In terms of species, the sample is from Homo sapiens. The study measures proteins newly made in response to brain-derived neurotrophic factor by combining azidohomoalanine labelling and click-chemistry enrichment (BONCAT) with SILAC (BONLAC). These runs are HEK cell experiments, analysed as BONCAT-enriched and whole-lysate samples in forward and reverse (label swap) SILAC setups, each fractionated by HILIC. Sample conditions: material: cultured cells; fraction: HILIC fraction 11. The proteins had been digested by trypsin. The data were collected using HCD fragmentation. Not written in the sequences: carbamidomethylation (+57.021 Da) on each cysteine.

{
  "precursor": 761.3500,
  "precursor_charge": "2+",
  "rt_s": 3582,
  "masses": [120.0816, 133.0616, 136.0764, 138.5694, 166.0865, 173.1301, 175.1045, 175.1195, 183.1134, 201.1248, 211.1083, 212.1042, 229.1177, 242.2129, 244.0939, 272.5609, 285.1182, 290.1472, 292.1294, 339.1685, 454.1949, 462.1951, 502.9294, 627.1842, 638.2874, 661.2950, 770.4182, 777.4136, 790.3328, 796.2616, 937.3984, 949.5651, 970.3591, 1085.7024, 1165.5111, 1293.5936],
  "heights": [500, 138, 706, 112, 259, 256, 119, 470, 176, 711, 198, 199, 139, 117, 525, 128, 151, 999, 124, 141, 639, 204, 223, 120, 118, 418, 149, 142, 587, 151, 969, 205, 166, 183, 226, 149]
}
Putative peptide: EVQDLFEAQGN(deam)DR
How sure: 0.99
Formula: C63H96N18O26 | Calculated monoisotopic mass: 1520.6743 Da | Precursor error: +7.3 ppm | Explained intensity: 65% | From protein: Protein unc-45 homolog A (UNC45A, Q9H3U1) | Protein positions: 807-819 | Taxon: Homo sapiens | Residues whose order the peaks leave open: E1-V2, D4-L5, A8-Q9, G10-N11
Annotated peaks: Imm-F = 120.0816; y1 = 175.1195; a2 = 201.1248; b2-H2O = 211.1083; b2 = 229.1177; int QD = 244.0939; y2 = 290.1472; b3-H2O = 339.1685; b4-H2O = 454.1949; y4 = 462.1951; y11-H2O^2+ = 638.2874; y6 = 661.2950; y7 = 790.3328; y8 = 937.3984; y10 = 1165.5111; y11 = 1293.5936